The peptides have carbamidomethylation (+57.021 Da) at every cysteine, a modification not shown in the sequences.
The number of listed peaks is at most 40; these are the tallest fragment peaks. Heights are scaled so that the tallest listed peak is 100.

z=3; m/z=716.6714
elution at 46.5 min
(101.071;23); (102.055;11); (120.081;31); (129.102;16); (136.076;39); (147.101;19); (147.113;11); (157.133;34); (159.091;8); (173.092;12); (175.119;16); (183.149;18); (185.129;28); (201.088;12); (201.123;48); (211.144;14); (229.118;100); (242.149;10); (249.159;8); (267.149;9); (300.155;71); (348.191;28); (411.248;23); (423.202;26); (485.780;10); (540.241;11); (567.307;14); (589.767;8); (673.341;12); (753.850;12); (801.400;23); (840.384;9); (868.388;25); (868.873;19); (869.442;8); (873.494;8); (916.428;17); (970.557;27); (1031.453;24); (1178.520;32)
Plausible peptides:
- VEALGGN[Deamidated]GGTIFDDGAFDHVR (fairly high, 95%)
Modifications: deamidation on N7 | Calculated monoisotopic mass: 2146.9920 Da | Intensity explained: 63% | Backbone bonds with an ion: 11 of 20 | Observed mass: 2146.992 Da
Identified fragments:
(101.071;23) [none]; (102.055;11) [immonium E]; (120.081;31) [immonium F]; (129.102;16) [none]; (136.076;39) [none]; (147.101;19) [none]; (147.113;11) [none]; (157.133;34) [internal AL-CO]; (159.091;8) [none]; (173.092;12) [internal EA-CO]; (175.119;16) [y1]; (183.149;18) [none]; (185.129;28) [internal AL]; (201.088;12) [internal EA]; (201.123;48) [a2]; (211.144;14) [none]; (229.118;100) [b2]; (242.149;10) [internal ALG]; (249.159;8) [none]; (267.149;9) [none]; (300.155;71) [b3]; (348.191;28) [none]; (411.248;23) [y3]; (423.202;26) [none]; (485.780;10) [none]; (540.241;11) [none]; (567.307;14) [none]; (589.767;8) [y10^2+]; (673.341;12) [y5]; (753.850;12) [y14^2+]; (801.400;23) [y7]; (840.384;9) [none]; (868.388;25) [y17^2+]; (868.873;19) [none]; (869.442;8) [none]; (873.494;8) [none]; (916.428;17) [y8]; (970.557;27) [none]; (1031.453;24) [y9]; (1178.520;32) [y10]

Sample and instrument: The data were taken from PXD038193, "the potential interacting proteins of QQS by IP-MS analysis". Sample: Arabidopsis thaliana. Conditions of this sample: material: anthers; time: flower stage 12-15; genotype: QQS overexpression (35S:QQS-GFP); extract: anti-GFP immunoprecipitation. The peptides come from proteins digested with trypsin. Instrument and fragmentation method: LTQ, HCD.